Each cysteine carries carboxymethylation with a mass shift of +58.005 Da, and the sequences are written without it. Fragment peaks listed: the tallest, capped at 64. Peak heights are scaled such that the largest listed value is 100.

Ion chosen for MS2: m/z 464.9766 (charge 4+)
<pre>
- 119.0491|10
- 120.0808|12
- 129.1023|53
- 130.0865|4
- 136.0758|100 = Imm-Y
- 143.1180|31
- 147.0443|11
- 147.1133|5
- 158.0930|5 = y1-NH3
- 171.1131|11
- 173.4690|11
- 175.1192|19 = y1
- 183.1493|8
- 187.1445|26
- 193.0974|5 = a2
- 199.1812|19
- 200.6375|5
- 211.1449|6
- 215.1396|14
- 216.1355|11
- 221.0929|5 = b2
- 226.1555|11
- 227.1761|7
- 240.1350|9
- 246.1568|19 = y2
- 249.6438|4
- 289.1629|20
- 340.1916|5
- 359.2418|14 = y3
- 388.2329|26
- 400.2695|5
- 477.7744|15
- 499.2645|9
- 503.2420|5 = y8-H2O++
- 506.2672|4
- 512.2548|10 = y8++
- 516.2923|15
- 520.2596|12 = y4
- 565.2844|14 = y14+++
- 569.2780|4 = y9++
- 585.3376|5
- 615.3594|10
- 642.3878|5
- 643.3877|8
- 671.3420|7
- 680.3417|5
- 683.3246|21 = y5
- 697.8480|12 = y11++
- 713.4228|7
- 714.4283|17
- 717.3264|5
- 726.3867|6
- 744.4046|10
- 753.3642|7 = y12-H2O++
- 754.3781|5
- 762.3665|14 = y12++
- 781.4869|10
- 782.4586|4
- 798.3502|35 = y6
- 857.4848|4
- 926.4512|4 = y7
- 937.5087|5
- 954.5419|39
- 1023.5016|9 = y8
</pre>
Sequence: YGLEKENPKDYCIAR, probability 0.99
Theoretical neutral mass: 1855.8774 Da; Error: -0.1 ppm; Bonds covered: 13 of 14; Stretches of unproven order: K5-E6

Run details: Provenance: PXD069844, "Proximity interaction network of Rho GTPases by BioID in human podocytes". The specimen is from Homo sapiens. Recorded for this sample: material: immortalized podocytes, streptavidin pulldown; treatment: BioID bait Cdc42; genotype: wild type. Proteolysis was carried out with trypsin. Measured on Orbitrap Fusion.